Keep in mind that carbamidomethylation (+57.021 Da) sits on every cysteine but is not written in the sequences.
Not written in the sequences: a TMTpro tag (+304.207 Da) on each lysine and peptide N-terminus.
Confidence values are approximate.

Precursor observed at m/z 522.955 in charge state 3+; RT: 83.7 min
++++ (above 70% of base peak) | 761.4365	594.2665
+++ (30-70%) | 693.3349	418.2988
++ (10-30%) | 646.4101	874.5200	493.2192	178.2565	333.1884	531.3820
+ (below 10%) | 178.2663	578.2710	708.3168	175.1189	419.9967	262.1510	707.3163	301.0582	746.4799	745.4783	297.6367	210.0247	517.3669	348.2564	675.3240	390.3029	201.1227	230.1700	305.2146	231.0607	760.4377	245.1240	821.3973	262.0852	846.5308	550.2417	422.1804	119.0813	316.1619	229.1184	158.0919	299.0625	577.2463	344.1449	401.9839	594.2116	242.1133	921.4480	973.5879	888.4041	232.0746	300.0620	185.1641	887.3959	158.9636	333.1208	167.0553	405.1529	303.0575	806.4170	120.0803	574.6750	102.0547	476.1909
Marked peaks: y1 +R = 175.1189; y2 +S = 262.1510; y3 +A = 333.1884; y4 +C = 493.2192; y5 +T = 594.2665; y5^2 = 297.6367; y6 +V = 693.3349; y7 +L = 806.4170; y8 +D = 921.4480; b1 +L = 418.2988; b2 +L = 531.3820; b3 +D = 646.4101; b4 +D = 761.4365; b5 +L = 874.5200; b6 +V = 973.5879; y1-NH3 = 158.0919; y2-NH3 = 245.1240; y3-NH3 = 316.1619; y4-NH3 = 476.1909; y6-H2O = 675.3240; a1 = 390.3029; a5 = 846.5308; VT internal = 201.1227; LD internal = 229.1184; DD internal = 231.0607; CA internal = 232.0746; TC internal = 262.0852; TCA internal = 333.1208; LDD internal = 344.1449; intact tag = 305.2146
Assignment: LLDDLVTCASR
Assignment confidence: 0.99
Modifications: only the fixed ones
Elemental formula: C60[13C]7H116N16[15N]2O22S
Calculated mass: 1565.8408 Da
Intensity explained: 74%
Species: Mus musculus
Observed mass: 1565.843 Da
Another precursor seems to contribute: LVEVLEGVCSR/3 at m/z 522.29, with y3 = 422.1804; b2 = 517.3669; y5 = 578.2710; y6 = 707.3163; b4 = 745.4783

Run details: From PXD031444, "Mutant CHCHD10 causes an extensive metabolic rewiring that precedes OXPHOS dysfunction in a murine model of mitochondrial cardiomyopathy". The analysed material came from Mus musculus. Protease for the digest: trypsin. Measured on Orbitrap Fusion Lumos (HCD).